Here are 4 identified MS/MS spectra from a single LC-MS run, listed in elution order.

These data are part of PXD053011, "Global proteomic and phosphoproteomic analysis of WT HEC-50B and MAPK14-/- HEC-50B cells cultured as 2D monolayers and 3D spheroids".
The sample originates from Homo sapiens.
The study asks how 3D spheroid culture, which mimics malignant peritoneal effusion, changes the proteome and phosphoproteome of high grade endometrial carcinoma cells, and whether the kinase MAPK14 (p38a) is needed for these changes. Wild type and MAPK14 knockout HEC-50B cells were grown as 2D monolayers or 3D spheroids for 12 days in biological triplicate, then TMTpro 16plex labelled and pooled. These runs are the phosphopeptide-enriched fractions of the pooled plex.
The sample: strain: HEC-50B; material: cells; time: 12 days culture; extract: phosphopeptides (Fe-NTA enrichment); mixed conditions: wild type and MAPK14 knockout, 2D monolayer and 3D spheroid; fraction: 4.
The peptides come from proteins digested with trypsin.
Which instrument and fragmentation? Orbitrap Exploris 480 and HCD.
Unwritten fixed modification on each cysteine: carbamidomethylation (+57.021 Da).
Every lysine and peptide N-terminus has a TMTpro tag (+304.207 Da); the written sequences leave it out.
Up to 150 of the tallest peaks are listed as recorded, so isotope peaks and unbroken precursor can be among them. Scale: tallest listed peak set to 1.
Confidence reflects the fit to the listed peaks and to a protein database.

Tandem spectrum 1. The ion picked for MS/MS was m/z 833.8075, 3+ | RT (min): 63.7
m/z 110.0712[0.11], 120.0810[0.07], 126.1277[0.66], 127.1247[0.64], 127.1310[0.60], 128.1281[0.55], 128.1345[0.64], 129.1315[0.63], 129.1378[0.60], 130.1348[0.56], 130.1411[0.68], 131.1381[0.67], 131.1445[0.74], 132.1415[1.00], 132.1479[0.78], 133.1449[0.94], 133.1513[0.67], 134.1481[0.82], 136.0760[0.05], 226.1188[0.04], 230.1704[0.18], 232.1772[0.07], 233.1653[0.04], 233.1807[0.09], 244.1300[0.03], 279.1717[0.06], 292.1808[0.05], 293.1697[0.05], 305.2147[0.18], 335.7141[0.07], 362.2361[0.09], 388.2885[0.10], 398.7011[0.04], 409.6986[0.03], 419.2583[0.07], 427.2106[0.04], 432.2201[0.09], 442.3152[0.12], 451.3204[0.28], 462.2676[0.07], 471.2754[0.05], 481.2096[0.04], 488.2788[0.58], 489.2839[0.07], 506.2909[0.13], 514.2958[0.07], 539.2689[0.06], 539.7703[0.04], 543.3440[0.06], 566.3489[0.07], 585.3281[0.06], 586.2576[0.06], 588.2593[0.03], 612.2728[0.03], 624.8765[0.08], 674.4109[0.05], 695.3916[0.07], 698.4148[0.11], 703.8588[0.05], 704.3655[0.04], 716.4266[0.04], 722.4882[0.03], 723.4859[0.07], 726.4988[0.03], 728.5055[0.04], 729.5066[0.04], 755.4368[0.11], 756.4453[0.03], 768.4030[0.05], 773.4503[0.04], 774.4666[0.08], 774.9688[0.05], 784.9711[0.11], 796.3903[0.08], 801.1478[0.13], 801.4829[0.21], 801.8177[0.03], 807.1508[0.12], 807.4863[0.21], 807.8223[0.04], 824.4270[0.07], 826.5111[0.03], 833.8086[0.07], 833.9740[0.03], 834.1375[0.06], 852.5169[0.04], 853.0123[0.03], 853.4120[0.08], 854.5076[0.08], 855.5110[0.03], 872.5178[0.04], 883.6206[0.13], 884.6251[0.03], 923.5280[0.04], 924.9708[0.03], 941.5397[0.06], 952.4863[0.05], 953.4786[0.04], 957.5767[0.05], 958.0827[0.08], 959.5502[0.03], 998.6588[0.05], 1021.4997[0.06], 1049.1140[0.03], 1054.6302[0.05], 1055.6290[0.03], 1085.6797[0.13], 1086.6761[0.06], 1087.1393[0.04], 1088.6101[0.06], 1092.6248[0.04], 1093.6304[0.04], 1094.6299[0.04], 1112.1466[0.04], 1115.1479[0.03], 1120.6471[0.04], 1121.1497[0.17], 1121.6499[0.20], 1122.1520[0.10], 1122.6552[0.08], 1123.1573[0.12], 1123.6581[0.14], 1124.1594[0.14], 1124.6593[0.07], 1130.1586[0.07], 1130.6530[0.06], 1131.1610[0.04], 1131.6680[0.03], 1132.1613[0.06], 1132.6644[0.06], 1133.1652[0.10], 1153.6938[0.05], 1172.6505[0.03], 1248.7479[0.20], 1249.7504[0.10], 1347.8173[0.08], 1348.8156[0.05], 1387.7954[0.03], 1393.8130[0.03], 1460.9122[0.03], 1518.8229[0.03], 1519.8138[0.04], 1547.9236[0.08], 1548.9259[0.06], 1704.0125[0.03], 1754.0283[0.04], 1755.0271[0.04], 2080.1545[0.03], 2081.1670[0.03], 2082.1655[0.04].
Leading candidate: GGS(ph)PLGVSLVYSDKK
Est. probability: 99%
Bonds covered: 13 of 14
Measured neutral mass: 2498.401 Da
Order taken from the database: P4-L5
Annotation: 126.13 -> reporter | 127.12 -> reporter | 127.13 -> reporter | 128.13 -> reporter | 128.13 -> reporter | 129.13 -> reporter | 129.14 -> reporter | 130.13 -> reporter | 130.14 -> reporter | 131.14 -> reporter | 131.14 -> reporter | 132.14 -> reporter | 132.15 -> reporter | 133.14 -> reporter | 133.15 -> reporter | 134.15 -> reporter | 136.08 -> immonium Y | 226.12 -> int GVS-H2O | 244.13 -> int GVS | 305.21 -> tag ion | 362.24 -> b1 | 419.26 -> b2 | 442.32 -> y2++ | 451.32 -> y1 | 488.28 -> b3-H3PO4 | 489.28 -> b3-H3PO4 isotope | 543.34 -> y4++ | 585.33 -> b4-H3PO4 | 586.26 -> b3 | 624.88 -> y5++ | 674.41 -> y6++ | 698.41 -> b5-H3PO4 | 755.44 -> b6-H3PO4 | 756.45 -> b6-H3PO4 isotope | 768.40 -> a5 | 774.47 -> y8++ | 774.97 -> y8++ isotope | 796.39 -> b5 | 801.15 -> prec-H3PO4+++ | 801.48 -> prec-H3PO4+++ isotope | 801.82 -> prec-H3PO4+++ 2nd isotope | 833.81 -> prec+++ | 834.14 -> prec+++ isotope | 852.52 -> y10++ | 853.01 -> y10++ isotope | 853.41 -> b6 | 854.51 -> b7-H3PO4 | 855.51 -> b7-H3PO4 isotope | 883.62 -> y2 | 884.63 -> y2 isotope | 941.54 -> b8-H3PO4 | 952.49 -> b7 | 957.58 -> y12++ | 958.08 -> y12++ isotope | 998.66 -> y3 | 1021.50 -> b8-H2O | 1054.63 -> b9-H3PO4 | 1055.63 -> b9-H3PO4 isotope | 1085.68 -> y4 | 1086.68 -> y4 isotope | 1153.69 -> b10-H3PO4 | 1248.75 -> y5 | 1249.75 -> y5 isotope | 1347.82 -> y6 | 1348.82 -> y6 isotope | 1460.91 -> y7 | 1518.82 -> b13-H3PO4 | 1519.81 -> b13-H3PO4 isotope | 1547.92 -> y8 | 1548.93 -> y8 isotope | 1704.01 -> y10

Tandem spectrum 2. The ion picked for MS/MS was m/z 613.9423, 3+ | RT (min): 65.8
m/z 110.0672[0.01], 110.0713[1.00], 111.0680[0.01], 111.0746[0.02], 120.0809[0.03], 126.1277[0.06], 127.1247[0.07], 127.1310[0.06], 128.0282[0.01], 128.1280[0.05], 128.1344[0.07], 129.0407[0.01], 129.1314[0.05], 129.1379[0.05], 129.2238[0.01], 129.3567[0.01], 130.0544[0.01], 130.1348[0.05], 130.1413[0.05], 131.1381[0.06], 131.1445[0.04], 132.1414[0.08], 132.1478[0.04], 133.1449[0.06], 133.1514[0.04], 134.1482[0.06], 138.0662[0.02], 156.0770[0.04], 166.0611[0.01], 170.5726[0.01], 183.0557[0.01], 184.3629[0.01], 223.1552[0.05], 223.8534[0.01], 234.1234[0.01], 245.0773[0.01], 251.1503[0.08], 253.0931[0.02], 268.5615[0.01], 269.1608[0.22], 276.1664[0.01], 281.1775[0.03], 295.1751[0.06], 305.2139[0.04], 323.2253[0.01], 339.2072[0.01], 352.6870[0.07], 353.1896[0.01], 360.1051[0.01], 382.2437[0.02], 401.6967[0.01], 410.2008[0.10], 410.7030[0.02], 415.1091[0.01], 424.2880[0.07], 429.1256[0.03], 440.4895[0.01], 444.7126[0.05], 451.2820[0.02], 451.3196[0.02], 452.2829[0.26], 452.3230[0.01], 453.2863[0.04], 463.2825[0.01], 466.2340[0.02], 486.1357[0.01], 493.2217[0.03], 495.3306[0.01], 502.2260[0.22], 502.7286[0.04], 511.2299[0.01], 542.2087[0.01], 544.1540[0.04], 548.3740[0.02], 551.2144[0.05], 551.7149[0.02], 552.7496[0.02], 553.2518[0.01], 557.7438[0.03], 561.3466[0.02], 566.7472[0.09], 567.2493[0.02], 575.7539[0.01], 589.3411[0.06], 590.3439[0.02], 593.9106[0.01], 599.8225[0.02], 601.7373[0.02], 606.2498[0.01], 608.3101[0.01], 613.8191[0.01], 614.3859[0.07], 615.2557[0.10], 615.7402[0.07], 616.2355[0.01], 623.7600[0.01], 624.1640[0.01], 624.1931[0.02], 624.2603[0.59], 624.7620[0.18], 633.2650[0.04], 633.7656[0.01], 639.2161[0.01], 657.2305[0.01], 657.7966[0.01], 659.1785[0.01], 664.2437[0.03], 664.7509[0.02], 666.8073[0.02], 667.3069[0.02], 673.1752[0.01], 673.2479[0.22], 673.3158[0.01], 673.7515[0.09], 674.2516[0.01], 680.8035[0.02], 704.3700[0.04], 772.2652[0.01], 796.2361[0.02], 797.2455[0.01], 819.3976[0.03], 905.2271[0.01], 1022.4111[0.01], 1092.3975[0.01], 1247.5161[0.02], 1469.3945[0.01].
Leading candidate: FHDDS(ph)DEDLLHI
Est. probability: 99%
Bonds covered: 9 of 11
Measured neutral mass: 1838.805 Da
Order taken from the database: S5-D6, H11-I12
Annotation: 110.07 -> immonium H | 111.07 -> immonium H isotope | 120.08 -> immonium F | 126.13 -> reporter | 127.12 -> reporter | 127.13 -> reporter | 128.13 -> reporter | 128.13 -> reporter | 129.13 -> reporter | 129.14 -> reporter | 130.13 -> reporter | 130.14 -> reporter | 131.14 -> reporter | 131.14 -> reporter | 132.14 -> reporter | 132.15 -> reporter | 133.14 -> reporter | 133.15 -> reporter | 134.15 -> reporter | 245.08 -> int DE | 251.15 -> y2-H2O | 253.09 -> int HD | 269.16 -> y2 | 295.18 -> b2++ | 305.21 -> tag ion | 352.69 -> b3++ | 353.19 -> b3++ isotope | 360.11 -> int DED | 382.24 -> y3 | 410.20 -> b4++ | 410.70 -> b4++ isotope | 424.29 -> a1 | 444.71 -> b5-H3PO4++ | 452.28 -> b1 | 453.29 -> b1 isotope | 495.33 -> y4 | 502.23 -> b6-H3PO4++ | 502.73 -> b6-H3PO4++ isotope | 542.21 -> b6-H2O++ | 551.21 -> b6++ | 551.71 -> b6++ isotope | 561.35 -> a2 | 566.75 -> b7-H3PO4++ | 567.25 -> b7-H3PO4++ isotope | 589.34 -> b2 | 590.34 -> b2 isotope | 615.74 -> b7++ | 624.26 -> b8-H3PO4++ | 624.76 -> b8-H3PO4++ isotope | 664.24 -> b8-H2O++ | 664.75 -> b8-H2O++ isotope | 673.25 -> b8++ | 673.75 -> b8++ isotope | 674.25 -> b8++ 2nd isotope | 680.80 -> b9-H3PO4++ | 704.37 -> b3 | 819.40 -> b4 | 1247.52 -> b8-H3PO4

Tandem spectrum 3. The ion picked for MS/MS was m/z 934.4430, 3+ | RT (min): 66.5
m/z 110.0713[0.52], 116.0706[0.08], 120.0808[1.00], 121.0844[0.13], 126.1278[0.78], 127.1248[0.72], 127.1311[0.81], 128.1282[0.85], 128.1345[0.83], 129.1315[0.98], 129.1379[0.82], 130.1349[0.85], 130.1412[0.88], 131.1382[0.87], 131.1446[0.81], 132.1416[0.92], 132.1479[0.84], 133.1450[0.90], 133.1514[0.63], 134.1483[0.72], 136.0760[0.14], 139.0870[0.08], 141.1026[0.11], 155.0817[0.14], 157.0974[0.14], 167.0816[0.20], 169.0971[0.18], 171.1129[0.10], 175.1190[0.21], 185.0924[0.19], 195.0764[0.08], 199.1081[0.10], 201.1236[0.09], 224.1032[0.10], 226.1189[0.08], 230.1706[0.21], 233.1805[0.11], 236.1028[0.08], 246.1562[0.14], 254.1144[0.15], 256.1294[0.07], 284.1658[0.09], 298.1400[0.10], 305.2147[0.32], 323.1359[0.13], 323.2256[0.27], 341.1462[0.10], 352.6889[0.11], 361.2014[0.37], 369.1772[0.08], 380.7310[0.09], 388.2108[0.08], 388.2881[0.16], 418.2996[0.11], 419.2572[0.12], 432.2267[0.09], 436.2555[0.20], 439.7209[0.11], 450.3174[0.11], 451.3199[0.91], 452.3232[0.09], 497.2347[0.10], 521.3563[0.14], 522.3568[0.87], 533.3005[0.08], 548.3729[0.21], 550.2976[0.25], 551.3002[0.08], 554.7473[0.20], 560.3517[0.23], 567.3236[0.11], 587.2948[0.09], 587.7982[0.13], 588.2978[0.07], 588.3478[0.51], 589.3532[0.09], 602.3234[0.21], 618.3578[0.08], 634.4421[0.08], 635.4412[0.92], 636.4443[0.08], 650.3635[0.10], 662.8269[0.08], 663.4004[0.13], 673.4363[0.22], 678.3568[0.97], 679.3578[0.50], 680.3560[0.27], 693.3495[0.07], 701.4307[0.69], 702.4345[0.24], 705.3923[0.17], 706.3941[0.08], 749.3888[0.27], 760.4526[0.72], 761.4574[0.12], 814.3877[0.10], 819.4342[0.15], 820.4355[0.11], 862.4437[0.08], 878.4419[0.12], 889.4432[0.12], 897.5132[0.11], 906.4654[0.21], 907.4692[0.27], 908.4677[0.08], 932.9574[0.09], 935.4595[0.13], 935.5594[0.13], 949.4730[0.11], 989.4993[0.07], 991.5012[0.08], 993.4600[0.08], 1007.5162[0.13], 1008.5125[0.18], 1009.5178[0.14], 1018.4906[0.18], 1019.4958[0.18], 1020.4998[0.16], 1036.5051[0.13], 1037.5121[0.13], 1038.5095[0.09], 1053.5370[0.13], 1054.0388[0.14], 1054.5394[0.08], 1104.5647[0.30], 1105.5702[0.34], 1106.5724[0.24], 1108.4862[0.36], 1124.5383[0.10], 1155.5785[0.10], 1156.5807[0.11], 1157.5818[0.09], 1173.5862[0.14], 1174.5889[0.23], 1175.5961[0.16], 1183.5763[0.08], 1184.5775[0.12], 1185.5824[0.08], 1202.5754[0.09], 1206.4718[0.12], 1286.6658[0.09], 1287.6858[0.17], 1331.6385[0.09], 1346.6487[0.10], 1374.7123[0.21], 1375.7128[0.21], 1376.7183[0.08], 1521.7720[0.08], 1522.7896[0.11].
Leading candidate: MNQPSSSFFSIS(ph)PTSNSSATIAR
Est. probability: 98%
Bonds covered: 15 of 22
Measured neutral mass: 2800.307 Da
Order taken from the database: P4-S5, F9-S12, S18-I21
Annotation: 120.08 -> immonium F | 121.08 -> immonium F isotope | 126.13 -> reporter | 127.12 -> reporter | 127.13 -> reporter | 128.13 -> reporter | 128.13 -> reporter | 129.13 -> reporter | 129.14 -> reporter | 130.13 -> reporter | 130.14 -> reporter | 131.14 -> reporter | 131.14 -> reporter | 132.14 -> reporter | 132.15 -> reporter | 133.15 -> reporter | 133.15 -> reporter | 134.15 -> reporter | 175.12 -> y1 | 246.16 -> y2 | 305.21 -> tag ion | 436.26 -> b1 | 550.30 -> b2 | 551.30 -> b2 isotope | 587.29 -> y12-H3PO4++ | 587.80 -> y12-H3PO4++ isotope | 588.30 -> y12-H3PO4++ 2nd isotope | 618.36 -> y6 | 650.36 -> a3 | 678.36 -> b3 | 679.36 -> b3 isotope | 680.36 -> b3 2nd isotope | 705.39 -> y7 | 706.39 -> y7 isotope | 819.43 -> y8 | 820.44 -> y8 isotope | 862.44 -> b5 | 889.44 -> y9-NH3 | 906.47 -> y9 | 949.47 -> b6 | 989.50 -> y10-H2O | 1007.52 -> y10 | 1008.51 -> a7 | 1009.52 -> a7 isotope | 1018.49 -> b7-H2O | 1019.50 -> b7-H2O isotope | 1020.50 -> b7-H2O 2nd isotope | 1036.51 -> b7 | 1037.51 -> b7 isotope | 1038.51 -> b7 2nd isotope | 1104.56 -> y11 | 1105.57 -> y11 isotope | 1106.57 -> y11 2nd isotope | 1155.58 -> a8 | 1156.58 -> a8 isotope | 1157.58 -> a8 2nd isotope | 1173.59 -> y12-H3PO4 | 1183.58 -> b8 | 1184.58 -> b8 isotope | 1185.58 -> b8 2nd isotope | 1286.67 -> y13-H3PO4

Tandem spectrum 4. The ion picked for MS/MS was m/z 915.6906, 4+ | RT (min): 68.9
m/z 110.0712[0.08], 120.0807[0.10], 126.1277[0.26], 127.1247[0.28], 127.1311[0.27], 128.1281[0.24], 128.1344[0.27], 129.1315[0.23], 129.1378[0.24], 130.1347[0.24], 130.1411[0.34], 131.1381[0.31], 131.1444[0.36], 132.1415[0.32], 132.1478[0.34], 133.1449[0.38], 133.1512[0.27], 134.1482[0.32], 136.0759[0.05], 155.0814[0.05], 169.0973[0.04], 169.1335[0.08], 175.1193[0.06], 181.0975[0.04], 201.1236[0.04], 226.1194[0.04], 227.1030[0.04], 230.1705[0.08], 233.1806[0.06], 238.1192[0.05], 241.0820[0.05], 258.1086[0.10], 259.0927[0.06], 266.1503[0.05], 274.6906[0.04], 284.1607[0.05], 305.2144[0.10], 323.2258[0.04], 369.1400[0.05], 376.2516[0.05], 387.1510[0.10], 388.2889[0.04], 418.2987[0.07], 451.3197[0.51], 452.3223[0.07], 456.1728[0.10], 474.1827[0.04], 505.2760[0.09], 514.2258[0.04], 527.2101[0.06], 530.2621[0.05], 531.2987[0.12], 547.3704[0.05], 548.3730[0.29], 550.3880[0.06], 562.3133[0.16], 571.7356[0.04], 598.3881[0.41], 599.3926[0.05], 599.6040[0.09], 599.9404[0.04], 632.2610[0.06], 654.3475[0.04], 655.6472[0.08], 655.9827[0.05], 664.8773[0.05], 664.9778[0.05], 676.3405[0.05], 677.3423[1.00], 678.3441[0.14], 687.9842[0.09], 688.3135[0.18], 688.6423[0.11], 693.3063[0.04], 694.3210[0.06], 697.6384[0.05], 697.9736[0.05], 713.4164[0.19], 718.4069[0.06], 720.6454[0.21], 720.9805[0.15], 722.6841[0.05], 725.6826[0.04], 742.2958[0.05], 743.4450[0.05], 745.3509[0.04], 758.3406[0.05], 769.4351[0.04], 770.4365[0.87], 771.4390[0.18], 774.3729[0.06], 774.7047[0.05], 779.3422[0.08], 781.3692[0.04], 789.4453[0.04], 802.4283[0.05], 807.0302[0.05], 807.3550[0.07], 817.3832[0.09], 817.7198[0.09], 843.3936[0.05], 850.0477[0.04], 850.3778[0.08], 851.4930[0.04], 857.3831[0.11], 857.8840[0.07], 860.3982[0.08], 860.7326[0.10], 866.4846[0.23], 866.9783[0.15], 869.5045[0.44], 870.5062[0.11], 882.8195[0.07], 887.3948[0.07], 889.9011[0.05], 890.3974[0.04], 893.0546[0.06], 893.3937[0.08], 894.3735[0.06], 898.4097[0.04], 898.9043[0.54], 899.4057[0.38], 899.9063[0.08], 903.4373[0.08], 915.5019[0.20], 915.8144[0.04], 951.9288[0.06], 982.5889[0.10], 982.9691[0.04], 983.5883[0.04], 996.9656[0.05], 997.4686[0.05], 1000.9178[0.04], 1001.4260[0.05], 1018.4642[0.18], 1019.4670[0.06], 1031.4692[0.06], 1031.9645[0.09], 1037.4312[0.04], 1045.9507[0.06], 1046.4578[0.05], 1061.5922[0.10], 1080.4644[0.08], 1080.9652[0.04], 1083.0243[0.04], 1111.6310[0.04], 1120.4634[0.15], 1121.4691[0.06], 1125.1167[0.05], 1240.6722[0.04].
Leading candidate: AADDPEN(deam)GERES(ph)HTPVSIQEEIVGDFK selected as M+1
Est. probability: 90%
Bonds covered: 15 of 26
Measured neutral mass: 3658.733 Da (M+1 peak)
Order taken from the database: A2-D3, P5-E6, G8-T14, P15-V16, S17-Q19
Annotation: 110.07 -> immonium H | 120.08 -> immonium F | 126.13 -> reporter | 127.12 -> reporter | 127.13 -> reporter | 128.13 -> reporter | 128.13 -> reporter | 129.13 -> reporter | 129.14 -> reporter | 130.13 -> reporter | 130.14 -> reporter | 131.14 -> reporter | 131.14 -> reporter | 132.14 -> reporter | 132.15 -> reporter | 133.14 -> reporter | 133.15 -> reporter | 134.15 -> reporter | 201.12 -> int SI | 227.10 -> int PE | 241.08 -> int EE-H2O | 258.11 -> int QE | 259.09 -> int EE | 266.15 -> int PVS-H2O | 284.16 -> int PVS | 305.21 -> tag ion | 369.14 -> int QEE-H2O | 376.25 -> b1 | 387.15 -> int QEE | 451.32 -> y1 | 452.32 -> y1 isotope | 562.31 -> b3 | 598.39 -> y2 | 599.39 -> y2 isotope | 632.26 -> b14+++ | 654.35 -> int PVSIQE | 677.34 -> b4 | 678.34 -> b4 isotope | 697.64 -> b16+++ | 697.97 -> b16+++ isotope | 713.42 -> y3 | 770.44 -> y4 | 771.44 -> y4 isotope | 807.03 -> b19+++ | 850.05 -> b20+++ | 850.38 -> b20+++ isotope | 851.49 -> y5-H2O | 869.50 -> y5 | 870.51 -> y5 isotope | 893.05 -> b21+++ | 893.39 -> b21+++ isotope | 898.90 -> b14-H3PO4++ | 899.41 -> b14-H3PO4++ isotope | 899.91 -> b14-H3PO4++ 2nd isotope | 903.44 -> b6 | 982.59 -> y6 | 983.59 -> y6 isotope | 996.97 -> b16-H3PO4++ | 997.47 -> b16-H3PO4++ isotope | 1018.46 -> b7 | 1019.47 -> b7 isotope | 1037.43 -> b16-NH3++ | 1045.95 -> b16++ | 1046.46 -> b16++ isotope | 1080.46 -> b17-H2O++ | 1080.97 -> b17-H2O++ isotope | 1111.63 -> y7 | 1240.67 -> y8